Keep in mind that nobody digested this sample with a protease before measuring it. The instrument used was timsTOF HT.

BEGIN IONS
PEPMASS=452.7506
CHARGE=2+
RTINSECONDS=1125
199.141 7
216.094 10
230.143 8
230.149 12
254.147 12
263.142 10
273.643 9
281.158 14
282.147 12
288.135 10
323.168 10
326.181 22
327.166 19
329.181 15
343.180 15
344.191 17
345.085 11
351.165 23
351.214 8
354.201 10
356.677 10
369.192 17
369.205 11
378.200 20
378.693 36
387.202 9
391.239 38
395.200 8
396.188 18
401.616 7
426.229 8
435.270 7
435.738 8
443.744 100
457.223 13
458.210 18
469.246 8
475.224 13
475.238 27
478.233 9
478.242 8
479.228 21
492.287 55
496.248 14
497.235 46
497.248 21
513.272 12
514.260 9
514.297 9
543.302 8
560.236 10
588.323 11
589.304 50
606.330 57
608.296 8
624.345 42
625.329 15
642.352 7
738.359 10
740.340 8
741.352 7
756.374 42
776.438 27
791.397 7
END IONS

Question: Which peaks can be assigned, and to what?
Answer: 263.142 (y2+ +MI), 391.239 (y3+ +K), 492.287 (y4+ +T), 606.330 (y5+ +N), 776.438 (y7+ +GI), 514.260 (b5+), 642.352 (b6+ +K), 387.202 (b7++ +M), 588.323 (y5-H2O+), 589.304 (y5-NH3+), 281.158 (b3-H2O+), 282.147 (b3-NH3+), 395.200 (b4-H2O+), 396.188 (b4-NH3+), 496.248 (b5-H2O+), 497.235 (b5-NH3+), 624.345 (b6-H2O+), 625.329 (b6-NH3+), 756.374 (b7-NH3+), 378.200 (b7-H2O++), 378.693 (b7-NH3++), 443.744 (p-H2O++), 230.149 (internal-TK), 326.181 (internal-NTK-H2O), 329.181 (internal-INT), 344.191 (internal-NTK)

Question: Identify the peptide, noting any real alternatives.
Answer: QGINTKMI (confident, 99%)

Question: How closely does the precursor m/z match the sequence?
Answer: Error in ppm: +2.1 (calculated m/z 452.7497).

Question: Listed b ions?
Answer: b5, b6 and b7.

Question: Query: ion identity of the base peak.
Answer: m/z 443.744 = p-H2O++; the whole peptide after loss of water.

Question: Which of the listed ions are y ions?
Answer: y2, y3, y4, y5 and y7.